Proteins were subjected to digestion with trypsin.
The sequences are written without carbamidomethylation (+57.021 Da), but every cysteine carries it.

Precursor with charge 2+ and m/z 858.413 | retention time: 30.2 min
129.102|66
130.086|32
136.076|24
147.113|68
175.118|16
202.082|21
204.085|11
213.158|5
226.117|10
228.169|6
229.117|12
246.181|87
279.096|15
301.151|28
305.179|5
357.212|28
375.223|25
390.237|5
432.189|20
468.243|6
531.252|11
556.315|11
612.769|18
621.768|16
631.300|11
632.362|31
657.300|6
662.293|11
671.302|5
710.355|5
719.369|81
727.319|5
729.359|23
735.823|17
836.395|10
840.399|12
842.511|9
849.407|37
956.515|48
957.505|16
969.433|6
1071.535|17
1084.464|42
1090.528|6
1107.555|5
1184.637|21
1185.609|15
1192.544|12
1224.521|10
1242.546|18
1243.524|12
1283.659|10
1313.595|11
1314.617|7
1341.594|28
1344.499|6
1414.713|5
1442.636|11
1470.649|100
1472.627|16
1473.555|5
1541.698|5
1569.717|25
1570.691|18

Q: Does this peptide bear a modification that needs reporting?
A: No reportable modification.

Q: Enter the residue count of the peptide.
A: 15 residues.

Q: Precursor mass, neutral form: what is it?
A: The calculation (m/z − 1.00728) × 2 returns 1714.811 Da.

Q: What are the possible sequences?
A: YDTTQGRFDGTVEVK - high

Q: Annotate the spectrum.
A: {"y1+": 147.113, "y2+": 246.181, "y3+": 375.223, "y6+": 632.362, "y13++": 719.369, "b2+": 279.096, "b8+": 969.433, "b9+": 1084.464, "b11+": 1242.546, "b11++": 621.768, "b12+": 1341.594, "b12++": 671.302, "b13+": 1470.649, "b13++": 735.823, "b14+": 1569.717, "y1-H2O+": 129.102, "y1-NH3+": 130.086, "y2-H2O+": 228.169, "y3-H2O+": 357.212, "y13-H2O++": 710.355, "b11-H2O+": 1224.521, "b11-H2O++": 612.769, "b12-H2O++": 662.293, "b13-NH3++": 727.319, "precursor-H2O++": 849.407, "VE internal": 229.117, "imm. Y": 136.076}

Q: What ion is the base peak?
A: The peak at m/z 1470.649 belongs to b13+, i.e. the first 13 residues (YDTTQGRFDGTVE), charge 1+.

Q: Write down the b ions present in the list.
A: b2, b8, b9, b11, b12, b13 and b14.

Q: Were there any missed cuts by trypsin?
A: 1, located after R7.